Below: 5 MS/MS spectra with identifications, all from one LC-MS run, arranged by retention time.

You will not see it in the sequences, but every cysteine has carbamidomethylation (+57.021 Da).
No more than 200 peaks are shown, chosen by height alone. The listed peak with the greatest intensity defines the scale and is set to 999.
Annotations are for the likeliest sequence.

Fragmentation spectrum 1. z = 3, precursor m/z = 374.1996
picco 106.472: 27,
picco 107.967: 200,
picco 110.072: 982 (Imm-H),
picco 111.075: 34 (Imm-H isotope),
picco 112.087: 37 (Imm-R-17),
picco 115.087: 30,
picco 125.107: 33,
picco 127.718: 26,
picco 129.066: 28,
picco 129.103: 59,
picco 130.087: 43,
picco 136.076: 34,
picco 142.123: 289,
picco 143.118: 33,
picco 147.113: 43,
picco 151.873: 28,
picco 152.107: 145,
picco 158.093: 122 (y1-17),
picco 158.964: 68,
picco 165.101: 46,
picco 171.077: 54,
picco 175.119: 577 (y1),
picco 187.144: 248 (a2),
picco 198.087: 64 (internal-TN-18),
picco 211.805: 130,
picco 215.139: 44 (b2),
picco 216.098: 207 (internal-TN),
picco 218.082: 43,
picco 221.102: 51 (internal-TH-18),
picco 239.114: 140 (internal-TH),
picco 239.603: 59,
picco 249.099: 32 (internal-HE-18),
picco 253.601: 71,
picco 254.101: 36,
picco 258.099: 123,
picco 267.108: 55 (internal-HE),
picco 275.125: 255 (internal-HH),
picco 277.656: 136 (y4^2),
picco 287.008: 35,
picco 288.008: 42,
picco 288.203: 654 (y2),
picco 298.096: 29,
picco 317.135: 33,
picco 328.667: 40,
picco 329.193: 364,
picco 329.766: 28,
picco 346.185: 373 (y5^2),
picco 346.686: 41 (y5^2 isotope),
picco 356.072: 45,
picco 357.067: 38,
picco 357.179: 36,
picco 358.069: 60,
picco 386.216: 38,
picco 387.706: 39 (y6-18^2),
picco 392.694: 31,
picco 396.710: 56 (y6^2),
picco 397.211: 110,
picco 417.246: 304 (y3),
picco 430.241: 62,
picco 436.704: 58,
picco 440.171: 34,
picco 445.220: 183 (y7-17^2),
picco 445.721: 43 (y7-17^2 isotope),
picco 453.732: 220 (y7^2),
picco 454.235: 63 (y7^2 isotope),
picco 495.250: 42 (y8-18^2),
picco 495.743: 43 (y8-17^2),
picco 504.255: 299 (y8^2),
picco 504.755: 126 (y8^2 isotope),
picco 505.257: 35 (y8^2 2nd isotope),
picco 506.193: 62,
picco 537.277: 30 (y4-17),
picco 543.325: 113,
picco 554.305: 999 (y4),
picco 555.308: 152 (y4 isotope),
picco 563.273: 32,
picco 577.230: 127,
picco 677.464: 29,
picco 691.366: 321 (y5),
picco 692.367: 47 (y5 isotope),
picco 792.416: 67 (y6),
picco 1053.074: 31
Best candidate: LTNTHHELR
Estimated probability: 0.99

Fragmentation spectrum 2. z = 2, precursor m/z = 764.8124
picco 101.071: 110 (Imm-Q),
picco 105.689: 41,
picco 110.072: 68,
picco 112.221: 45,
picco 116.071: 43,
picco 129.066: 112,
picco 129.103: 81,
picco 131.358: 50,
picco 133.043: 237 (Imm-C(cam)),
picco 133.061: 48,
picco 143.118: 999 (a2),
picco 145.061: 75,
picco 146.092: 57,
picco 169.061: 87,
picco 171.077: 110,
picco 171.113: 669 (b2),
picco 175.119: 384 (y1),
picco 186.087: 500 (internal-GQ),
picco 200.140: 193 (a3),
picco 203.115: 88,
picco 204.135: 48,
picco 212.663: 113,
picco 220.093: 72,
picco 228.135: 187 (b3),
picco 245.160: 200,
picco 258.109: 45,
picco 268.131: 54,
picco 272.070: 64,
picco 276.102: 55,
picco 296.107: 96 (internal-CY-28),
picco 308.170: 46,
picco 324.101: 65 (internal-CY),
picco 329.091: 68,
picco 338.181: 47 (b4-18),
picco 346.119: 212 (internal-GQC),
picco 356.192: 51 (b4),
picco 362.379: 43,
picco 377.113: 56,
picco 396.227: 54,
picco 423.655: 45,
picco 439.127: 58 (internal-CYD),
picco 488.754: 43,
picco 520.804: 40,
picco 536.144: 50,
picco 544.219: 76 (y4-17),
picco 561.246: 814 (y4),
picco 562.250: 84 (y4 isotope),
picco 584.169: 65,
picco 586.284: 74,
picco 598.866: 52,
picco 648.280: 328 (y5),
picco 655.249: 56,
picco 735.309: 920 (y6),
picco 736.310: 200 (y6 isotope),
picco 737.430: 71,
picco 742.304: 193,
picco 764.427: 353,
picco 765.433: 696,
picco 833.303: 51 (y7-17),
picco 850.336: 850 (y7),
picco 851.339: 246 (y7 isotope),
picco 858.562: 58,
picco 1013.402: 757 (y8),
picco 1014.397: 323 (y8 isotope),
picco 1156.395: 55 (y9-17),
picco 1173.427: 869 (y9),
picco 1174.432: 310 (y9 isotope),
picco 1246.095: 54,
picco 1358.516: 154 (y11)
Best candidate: GIGQCYDSSPCER
Estimated probability: 0.99

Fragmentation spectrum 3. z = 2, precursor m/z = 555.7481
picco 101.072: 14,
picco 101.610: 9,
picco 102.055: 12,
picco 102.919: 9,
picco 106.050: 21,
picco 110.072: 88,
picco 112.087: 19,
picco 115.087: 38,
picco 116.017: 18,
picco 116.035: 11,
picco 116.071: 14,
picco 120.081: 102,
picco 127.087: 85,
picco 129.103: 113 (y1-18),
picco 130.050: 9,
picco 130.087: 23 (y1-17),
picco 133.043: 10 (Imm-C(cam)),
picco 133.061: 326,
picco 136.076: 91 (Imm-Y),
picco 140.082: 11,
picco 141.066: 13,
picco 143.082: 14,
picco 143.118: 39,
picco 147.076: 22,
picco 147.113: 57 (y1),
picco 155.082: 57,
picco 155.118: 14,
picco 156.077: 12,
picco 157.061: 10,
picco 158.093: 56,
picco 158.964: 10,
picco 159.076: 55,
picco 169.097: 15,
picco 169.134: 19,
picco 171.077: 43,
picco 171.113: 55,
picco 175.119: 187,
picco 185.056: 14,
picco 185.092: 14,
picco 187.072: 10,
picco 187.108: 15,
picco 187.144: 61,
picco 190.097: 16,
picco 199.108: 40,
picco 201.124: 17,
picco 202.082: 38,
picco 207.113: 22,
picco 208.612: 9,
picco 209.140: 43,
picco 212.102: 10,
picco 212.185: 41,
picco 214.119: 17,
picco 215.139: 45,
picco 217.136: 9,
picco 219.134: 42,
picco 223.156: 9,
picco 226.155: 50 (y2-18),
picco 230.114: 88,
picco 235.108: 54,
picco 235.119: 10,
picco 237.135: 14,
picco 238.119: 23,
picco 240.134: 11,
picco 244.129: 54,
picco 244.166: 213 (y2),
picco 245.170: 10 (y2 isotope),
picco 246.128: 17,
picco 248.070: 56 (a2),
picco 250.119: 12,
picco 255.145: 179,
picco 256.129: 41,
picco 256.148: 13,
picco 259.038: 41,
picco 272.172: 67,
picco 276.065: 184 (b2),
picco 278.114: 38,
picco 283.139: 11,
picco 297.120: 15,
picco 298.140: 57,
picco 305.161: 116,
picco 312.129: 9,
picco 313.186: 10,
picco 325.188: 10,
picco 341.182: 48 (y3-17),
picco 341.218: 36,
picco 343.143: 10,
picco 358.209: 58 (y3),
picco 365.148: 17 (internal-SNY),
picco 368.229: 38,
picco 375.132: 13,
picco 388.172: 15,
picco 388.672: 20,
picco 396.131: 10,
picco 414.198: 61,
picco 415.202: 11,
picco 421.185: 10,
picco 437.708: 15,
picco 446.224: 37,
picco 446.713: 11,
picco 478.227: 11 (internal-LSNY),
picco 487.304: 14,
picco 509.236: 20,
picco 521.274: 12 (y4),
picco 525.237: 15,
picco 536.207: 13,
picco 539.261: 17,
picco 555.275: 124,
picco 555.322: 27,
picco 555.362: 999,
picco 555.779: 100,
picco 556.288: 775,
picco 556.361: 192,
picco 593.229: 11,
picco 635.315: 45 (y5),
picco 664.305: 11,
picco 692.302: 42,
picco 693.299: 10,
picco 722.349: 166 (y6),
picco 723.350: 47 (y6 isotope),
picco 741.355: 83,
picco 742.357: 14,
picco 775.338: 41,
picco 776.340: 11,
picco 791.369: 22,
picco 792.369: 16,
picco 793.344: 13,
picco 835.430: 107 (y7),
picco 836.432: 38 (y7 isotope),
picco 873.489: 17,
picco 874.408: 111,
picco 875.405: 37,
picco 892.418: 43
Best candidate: DCLSNYNPK
Estimated probability: 0.99

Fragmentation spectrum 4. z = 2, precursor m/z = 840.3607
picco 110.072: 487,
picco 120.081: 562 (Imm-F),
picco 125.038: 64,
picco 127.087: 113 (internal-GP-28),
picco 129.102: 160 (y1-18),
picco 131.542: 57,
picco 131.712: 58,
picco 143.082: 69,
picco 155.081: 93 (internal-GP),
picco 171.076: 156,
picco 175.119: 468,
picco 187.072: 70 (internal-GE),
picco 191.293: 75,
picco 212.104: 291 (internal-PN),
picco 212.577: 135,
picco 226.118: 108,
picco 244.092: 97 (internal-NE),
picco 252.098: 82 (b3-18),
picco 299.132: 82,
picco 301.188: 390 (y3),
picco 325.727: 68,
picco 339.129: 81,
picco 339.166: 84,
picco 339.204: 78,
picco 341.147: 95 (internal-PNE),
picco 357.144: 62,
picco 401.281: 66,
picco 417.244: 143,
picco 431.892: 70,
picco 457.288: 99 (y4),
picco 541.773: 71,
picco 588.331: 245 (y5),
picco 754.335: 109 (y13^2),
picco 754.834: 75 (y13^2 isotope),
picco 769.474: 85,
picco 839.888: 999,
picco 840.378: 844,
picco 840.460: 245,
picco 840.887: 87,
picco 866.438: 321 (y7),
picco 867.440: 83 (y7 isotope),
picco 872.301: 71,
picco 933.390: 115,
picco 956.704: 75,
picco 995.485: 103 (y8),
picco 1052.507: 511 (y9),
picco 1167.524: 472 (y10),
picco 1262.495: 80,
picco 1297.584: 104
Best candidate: DGPNEDGEMFMRPGK
Estimated probability: 0.99

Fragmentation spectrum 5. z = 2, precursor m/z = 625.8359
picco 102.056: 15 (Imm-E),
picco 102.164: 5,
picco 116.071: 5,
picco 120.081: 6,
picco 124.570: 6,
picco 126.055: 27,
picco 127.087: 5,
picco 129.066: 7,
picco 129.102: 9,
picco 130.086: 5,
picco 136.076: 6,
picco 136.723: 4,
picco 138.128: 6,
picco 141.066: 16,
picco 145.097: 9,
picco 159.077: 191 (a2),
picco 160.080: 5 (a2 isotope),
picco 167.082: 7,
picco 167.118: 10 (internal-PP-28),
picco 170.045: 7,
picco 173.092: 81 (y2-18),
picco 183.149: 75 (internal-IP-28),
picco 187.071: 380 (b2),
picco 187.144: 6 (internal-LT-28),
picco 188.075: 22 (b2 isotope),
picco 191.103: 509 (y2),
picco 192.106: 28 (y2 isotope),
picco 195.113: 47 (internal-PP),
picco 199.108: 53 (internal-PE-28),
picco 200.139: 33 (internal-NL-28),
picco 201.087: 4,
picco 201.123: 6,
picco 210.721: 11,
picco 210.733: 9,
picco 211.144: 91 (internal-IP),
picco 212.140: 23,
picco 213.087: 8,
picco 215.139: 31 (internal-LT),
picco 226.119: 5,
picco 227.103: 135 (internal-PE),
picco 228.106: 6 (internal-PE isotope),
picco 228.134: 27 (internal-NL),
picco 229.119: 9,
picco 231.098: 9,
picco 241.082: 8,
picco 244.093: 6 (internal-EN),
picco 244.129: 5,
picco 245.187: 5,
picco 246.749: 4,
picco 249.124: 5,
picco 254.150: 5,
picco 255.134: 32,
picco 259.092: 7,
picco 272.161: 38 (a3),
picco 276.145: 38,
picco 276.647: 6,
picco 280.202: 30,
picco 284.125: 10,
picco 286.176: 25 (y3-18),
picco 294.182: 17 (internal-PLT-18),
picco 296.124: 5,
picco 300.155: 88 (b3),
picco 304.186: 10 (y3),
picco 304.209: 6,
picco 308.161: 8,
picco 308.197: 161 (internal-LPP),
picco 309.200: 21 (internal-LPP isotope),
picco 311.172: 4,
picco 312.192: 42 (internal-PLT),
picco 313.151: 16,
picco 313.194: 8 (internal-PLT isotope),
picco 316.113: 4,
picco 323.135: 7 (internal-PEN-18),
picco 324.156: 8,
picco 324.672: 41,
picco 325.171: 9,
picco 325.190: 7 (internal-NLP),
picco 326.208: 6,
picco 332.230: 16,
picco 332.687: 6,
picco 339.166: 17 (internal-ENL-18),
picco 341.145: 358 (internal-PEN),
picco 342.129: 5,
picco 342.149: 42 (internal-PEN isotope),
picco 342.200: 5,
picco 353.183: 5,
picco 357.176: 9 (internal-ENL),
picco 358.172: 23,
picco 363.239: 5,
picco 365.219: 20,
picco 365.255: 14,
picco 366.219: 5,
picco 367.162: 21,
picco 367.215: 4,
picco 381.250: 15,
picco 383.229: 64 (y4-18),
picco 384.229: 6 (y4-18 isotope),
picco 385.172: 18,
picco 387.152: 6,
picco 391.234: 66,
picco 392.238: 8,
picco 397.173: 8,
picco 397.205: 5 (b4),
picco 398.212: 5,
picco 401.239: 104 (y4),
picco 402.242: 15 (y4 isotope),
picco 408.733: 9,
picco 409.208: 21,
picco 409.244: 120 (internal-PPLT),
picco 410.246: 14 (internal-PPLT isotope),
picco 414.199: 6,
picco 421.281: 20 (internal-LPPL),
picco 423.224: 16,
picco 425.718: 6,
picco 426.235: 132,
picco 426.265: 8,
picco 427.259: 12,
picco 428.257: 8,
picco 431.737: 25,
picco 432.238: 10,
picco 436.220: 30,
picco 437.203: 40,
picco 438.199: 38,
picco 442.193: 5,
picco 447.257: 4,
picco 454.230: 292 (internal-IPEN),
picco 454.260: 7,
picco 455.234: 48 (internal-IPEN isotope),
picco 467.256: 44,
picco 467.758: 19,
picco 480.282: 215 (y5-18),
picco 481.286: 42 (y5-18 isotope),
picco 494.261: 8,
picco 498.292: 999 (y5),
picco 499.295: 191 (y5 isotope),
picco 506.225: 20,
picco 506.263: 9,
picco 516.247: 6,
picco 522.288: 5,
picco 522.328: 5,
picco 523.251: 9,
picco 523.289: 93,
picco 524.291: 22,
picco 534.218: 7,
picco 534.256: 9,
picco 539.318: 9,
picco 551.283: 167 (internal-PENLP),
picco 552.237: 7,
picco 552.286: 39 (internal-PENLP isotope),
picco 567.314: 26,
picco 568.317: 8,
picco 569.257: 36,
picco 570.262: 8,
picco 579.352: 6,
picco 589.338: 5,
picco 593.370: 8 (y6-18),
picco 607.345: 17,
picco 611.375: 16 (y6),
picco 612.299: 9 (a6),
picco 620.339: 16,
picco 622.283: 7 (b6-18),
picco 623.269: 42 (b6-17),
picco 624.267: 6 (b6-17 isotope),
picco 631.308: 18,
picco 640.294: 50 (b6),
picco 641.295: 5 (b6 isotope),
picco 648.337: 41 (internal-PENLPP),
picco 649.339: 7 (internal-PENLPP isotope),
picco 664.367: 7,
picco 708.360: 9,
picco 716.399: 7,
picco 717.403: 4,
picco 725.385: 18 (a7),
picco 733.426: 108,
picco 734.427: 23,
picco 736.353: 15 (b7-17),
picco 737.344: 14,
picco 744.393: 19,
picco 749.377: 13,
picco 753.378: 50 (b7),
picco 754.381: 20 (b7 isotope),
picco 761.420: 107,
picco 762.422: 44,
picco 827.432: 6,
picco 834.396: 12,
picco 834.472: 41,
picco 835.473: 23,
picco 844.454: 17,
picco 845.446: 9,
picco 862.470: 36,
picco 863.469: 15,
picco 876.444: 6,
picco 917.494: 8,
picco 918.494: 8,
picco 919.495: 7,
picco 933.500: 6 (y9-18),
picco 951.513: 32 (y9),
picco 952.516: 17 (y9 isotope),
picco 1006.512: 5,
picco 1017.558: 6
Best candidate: DAIPENLPPLTA
Estimated probability: 0.99

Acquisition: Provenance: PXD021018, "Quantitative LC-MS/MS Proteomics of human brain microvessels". The sample was prepared from Homo sapiens. Conditions of this sample: material: brain microvessels; extract: tryptic peptides (FASP). Protease: trypsin. Instrument used: Q Exactive HF. Fragmentation used: HCD.